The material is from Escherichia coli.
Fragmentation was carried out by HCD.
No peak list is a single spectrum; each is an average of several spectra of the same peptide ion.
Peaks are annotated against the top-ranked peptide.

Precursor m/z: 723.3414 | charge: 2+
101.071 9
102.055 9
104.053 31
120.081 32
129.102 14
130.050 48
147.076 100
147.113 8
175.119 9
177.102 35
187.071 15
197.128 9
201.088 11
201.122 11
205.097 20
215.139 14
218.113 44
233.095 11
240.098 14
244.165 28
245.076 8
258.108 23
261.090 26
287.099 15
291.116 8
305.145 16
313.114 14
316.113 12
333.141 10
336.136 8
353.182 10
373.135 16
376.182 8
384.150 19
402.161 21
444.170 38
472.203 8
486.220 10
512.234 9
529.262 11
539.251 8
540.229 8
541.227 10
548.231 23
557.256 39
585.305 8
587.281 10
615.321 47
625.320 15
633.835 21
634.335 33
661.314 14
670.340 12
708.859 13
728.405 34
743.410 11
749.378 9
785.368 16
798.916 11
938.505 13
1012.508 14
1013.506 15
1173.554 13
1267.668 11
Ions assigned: 101.07 immonium Q, 102.06 immonium E, 130.05 y1-NH3, 147.08 y1, 187.07 b2, 201.09 y2-NH3, 218.11 y2, 305.15 y3, 316.11 b3, 373.14 internal DEQ, 376.18 y4, 444.17 b4, 486.22 internal DEQI, 529.26 a5, 539.25 b5-H2O, 540.23 b5-NH3, 548.23 y6, 557.26 b5, 661.31 y7, 670.34 b6, 785.37 b7
Interpretation: ADEQILDIGDASAQ [99%]
Formula: C59H96N16O26 | Theoretical neutral mass: 1444.6682 Da | Intensity explained: 40% | From protein: Phosphoglycerate kinase (pgk, P0A799) | Residues: 279-292 | Organism: Escherichia coli